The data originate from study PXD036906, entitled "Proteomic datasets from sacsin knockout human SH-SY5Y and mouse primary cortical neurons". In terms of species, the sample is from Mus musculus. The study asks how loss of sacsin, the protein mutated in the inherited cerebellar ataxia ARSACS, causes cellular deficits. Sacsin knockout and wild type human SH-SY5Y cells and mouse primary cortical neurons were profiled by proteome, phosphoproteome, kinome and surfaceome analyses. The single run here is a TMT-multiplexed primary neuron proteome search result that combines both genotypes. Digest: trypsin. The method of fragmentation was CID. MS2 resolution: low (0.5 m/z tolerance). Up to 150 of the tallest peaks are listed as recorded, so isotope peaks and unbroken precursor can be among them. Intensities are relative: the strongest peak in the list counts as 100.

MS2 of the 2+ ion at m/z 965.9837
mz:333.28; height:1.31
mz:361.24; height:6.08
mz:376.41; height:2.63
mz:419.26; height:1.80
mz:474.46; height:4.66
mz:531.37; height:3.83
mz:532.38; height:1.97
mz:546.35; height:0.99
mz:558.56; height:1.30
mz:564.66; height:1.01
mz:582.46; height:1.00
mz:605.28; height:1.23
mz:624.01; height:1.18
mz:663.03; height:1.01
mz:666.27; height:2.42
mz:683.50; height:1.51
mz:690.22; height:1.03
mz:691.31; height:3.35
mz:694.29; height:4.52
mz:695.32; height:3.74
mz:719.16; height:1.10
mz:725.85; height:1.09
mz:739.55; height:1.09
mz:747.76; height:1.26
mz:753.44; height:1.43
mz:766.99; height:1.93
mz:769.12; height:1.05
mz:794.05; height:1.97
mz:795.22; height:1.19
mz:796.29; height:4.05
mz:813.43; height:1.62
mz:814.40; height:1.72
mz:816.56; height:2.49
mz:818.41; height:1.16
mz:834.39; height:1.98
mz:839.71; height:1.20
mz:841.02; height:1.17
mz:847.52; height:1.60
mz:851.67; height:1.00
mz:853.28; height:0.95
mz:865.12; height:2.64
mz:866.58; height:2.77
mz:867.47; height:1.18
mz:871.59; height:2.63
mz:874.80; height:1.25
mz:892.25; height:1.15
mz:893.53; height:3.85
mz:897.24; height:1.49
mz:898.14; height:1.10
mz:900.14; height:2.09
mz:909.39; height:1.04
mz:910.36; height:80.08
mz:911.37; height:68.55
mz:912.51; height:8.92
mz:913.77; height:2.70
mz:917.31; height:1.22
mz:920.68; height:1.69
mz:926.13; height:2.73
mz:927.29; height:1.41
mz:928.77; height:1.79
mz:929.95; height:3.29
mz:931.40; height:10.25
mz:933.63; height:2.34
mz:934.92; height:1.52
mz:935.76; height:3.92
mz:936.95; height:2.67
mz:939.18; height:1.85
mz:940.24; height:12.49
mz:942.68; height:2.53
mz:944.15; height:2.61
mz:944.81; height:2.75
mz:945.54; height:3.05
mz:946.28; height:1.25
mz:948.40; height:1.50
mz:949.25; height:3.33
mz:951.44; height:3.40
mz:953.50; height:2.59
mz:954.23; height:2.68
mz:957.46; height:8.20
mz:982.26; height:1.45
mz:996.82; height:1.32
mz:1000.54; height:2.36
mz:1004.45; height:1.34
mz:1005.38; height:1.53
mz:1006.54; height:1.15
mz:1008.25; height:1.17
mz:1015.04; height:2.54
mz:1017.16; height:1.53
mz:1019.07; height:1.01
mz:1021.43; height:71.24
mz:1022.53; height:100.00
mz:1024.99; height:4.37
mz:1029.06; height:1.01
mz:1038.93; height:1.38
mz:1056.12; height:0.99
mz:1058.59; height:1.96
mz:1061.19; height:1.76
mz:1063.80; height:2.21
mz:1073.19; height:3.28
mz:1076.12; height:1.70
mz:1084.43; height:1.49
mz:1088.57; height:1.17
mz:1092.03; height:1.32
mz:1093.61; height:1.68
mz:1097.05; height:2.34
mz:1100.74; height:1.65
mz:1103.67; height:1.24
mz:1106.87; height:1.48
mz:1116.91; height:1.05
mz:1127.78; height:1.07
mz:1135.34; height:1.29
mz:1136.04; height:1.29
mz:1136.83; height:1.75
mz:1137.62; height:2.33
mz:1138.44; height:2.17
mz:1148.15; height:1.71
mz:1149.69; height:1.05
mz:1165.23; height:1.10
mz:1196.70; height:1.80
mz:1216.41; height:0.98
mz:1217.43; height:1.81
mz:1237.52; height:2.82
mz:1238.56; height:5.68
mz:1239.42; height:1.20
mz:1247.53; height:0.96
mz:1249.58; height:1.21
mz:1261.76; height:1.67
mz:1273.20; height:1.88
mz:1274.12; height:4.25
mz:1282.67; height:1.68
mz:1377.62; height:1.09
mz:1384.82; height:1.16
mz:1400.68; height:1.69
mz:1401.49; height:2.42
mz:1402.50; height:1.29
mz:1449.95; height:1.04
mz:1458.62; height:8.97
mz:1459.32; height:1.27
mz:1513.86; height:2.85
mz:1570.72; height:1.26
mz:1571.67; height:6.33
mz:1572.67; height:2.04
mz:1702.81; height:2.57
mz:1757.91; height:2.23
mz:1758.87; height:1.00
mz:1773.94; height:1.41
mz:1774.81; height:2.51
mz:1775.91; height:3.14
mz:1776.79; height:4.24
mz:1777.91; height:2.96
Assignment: (+229.16)-MLGYTDPQFTELMR
How sure: near certain, 99%
Elemental formula: C83[13C]4H136N19[15N]O25S2; Calculated mass: 1929.9531 Da; Explained intensity: 27%; Stretches of unproven order: L2-G3, T5-D6, P7-Q8, F9-R14
Peak assignments: 361.24: b1 | 531.37: b3 | 666.27: a4 | 694.29: b4 | 796.29: y6 | 910.36: b6 | 1021.43: y8 | 1237.52: y10